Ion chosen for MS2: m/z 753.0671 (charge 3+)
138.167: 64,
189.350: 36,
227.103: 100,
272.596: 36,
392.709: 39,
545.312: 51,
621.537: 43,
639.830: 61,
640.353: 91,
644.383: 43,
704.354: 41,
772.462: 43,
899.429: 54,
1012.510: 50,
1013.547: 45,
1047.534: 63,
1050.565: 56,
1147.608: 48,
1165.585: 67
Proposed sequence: ALLDKDYEVVVLDNLSTGHR
Match probability: 60%
Other candidates: other, probability 40%
Observed mass: 2256.179 Da
Ion assignments: 392.709 (y7++), 899.429 (y8+), 1012.510 (y9+), 1047.534 (b9+)

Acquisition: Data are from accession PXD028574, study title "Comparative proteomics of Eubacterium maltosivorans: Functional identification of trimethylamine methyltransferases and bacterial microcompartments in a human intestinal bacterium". The material is from Eubacterium maltosivorans. Eubacterium maltosivorans, a human gut bacterium, was grown on different quaternary amines (carnitine, choline, betaine) and a further condition to identify proteins such as trimethylamine methyltransferases and bacterial microcompartment proteins involved in their degradation. Each condition was done in two biological replicates and analysed by shotgun proteomics. Experimental condition: material: cells; medium: basal medium with 2.5 g/L peptone and 2.5 g/L yeast extract; treatment: carnitine; dose: 20 mM; time: late exponential phase. Proteolysis was carried out with trypsin. Tandem mass spectra were obtained on Orbitrap Exploris 480 by means of HCD fragmentation.